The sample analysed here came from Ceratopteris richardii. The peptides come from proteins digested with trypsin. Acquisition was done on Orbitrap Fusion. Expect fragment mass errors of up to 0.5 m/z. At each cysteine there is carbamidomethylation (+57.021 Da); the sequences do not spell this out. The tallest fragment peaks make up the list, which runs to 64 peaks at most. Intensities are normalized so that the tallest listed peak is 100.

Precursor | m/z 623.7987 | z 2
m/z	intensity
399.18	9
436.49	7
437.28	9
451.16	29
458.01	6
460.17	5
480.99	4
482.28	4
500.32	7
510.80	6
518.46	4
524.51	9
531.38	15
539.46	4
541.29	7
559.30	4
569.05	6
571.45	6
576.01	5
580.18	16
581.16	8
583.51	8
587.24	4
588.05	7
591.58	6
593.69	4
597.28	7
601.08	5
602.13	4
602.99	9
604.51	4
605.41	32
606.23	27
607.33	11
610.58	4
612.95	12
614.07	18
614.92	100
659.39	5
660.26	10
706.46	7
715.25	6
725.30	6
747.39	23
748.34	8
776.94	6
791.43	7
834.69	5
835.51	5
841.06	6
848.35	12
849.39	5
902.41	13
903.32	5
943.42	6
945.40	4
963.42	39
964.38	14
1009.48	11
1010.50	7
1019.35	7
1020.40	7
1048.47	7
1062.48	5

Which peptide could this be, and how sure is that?
1. SPVDTSEADAVR, 99%

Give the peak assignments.
m/z 399.18: b4
m/z 460.17: y4
m/z 500.32: b5
m/z 531.38: y5
m/z 559.30: a6
m/z 580.18: y11++
m/z 587.24: b6
m/z 614.92: p-H2O++
m/z 660.26: y6
m/z 747.39: y7
m/z 748.34: y7 iso1
m/z 848.35: y8
m/z 849.39: y8 iso1
m/z 902.41: b9
m/z 903.32: b9 iso1
m/z 963.42: y9
m/z 964.38: y9 iso1
m/z 1062.48: y10

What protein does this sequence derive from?
Glucosidase 2 subunit beta (KP509_24G026500, A0A8T2RTA0), residues 415 to 426.

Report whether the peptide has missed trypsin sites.
None were missed.